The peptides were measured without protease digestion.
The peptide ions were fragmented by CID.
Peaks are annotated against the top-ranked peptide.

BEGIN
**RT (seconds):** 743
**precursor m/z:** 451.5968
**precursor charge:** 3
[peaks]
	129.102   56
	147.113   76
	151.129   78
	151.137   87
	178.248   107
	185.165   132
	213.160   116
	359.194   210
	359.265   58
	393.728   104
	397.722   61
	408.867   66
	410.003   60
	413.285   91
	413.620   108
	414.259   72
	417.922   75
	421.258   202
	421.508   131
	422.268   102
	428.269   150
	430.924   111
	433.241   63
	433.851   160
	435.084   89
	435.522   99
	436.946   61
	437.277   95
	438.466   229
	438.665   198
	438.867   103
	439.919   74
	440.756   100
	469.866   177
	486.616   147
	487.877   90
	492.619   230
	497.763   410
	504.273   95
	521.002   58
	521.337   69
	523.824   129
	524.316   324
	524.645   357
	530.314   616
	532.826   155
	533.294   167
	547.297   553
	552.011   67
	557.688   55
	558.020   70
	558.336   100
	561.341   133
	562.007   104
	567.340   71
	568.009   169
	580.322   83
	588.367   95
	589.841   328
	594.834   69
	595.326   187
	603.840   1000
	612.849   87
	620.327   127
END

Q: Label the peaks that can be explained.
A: 147.113 is y1; 359.265 is y3; 397.722 is b6++; 433.241 is b7++; 497.763 is b8++; 547.297 is b9++; 603.840 is b10++; 129.102 is y1-H2O; 589.841 is y10-H2O++; 594.834 is b10-H2O++; 595.326 is b10-NH3++

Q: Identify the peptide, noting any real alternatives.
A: RRKSHEAEVLK, very strong